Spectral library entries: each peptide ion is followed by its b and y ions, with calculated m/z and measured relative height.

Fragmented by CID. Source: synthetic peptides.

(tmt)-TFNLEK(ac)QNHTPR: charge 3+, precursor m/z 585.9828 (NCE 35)
175.119 <7.0> y1; 255.643 <8.0> y4(2+); 272.172 <63.0> y2
312.664 <4.0> y5(2+); 331.218 <10.0> b1; 373.219 <64.0> y3
376.694 <20.0> y6(2+); 461.746 <97.0> y7(2+); 478.286 <16.0> b2
502.784 <13.0> b6(2+); 510.278 <43.0> y4; 526.268 <15.0> y8(2+)
566.814 <15.0> b7(2+); 592.329 <40.0> b3; 623.835 <6.0> b8(2+)
624.321 <62.0> y5; 639.831 <2.0> y10(2+); 692.365 <93.0> b9(2+)
705.413 <51.0> b4; 713.365 <11.0> y11(2+); 742.888 <100.0> b10(2+)
752.380 <51.0> y6; 791.415 <7.0> b11(2+); 834.456 <83.0> b5
922.485 <28.0> y7; 1004.561 <23.0> b6; 1051.528 <5.0> y8
1132.620 <8.0> b7; 1246.663 <9.0> b8

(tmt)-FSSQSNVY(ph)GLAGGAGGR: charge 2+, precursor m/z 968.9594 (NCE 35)
289.162 <7.0> y3; 360.199 <14.0> y4; 377.239 <66.0> b1
417.220 <20.0> y5; 464.271 <41.0> b2; 474.242 <77.0> y6
479.711 <2.0> y10(2+); 529.245 <2.0> y11(2+); 545.279 <66.0> y7
551.303 <33.0> b3; 586.266 <6.0> y12(2+); 629.782 <1.0> y13(2+)
658.363 <24.0> y8; 679.361 <100.0> b4; 693.812 <11.0> y14(2+)
715.385 <76.0> y9; 737.328 <7.0> y15(2+); 766.393 <51.0> b5
780.844 <12.0> y16(2+); 880.436 <79.0> b6; 958.414 <51.0> y10
979.505 <50.0> b7; 1057.483 <43.0> y11; 1171.526 <48.0> y12
1222.534 <54.0> b8; 1258.558 <99.0> y13; 1279.556 <23.0> b9
1392.640 <58.0> b10; 1463.677 <72.0> b11; 1473.648 <33.0> y15
1520.698 <17.0> b12; 1560.680 <61.0> y16; 1577.720 <15.0> b13
1648.757 <22.0> b14; 1705.778 <6.0> b15; 1762.800 <22.0> b16

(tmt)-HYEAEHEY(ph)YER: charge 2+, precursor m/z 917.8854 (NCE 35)
304.162 <2.0> y2; 367.229 <28.0> b1; 467.225 <4.0> y3
498.740 <3.0> b6(2+); 530.292 <23.0> b2; 563.262 <11.0> b7(2+)
659.335 <56.0> b3; 684.777 <19.0> b8(2+); 710.255 <38.0> y4
730.372 <27.0> b4; 734.774 <4.0> y10(2+); 766.308 <7.0> b9(2+)
830.830 <16.0> b10(2+); 839.297 <42.0> y5; 859.415 <100.0> b5
976.356 <59.0> y6; 996.474 <22.0> b6; 1105.399 <1.0> y7
1125.516 <37.0> b7; 1176.436 <64.0> y8; 1305.478 <8.0> y9
1368.546 <6.0> b8; 1468.542 <39.0> y10; 1531.609 <2.0> b9
1660.652 <20.0> b10

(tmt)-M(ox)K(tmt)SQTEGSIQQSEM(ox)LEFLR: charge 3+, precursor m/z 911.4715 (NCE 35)
435.271 <1.0> y3; 590.326 <2.0> b6(2+); 662.353 <2.0> b8(2+)
705.358 <1.0> y11(2+); 718.895 <3.0> b9(2+); 782.924 <3.0> b10(2+)
846.953 <3.0> b11(2+); 890.469 <100.0> b12(2+); 954.990 <1.0> b13(2+)
1040.508 <2.0> y8; 1149.572 <2.0> b16(2+); 1168.567 <2.0> y9
1223.106 <1.0> b17(2+); 1279.648 <2.0> b18(2+); 1296.625 <2.0> y10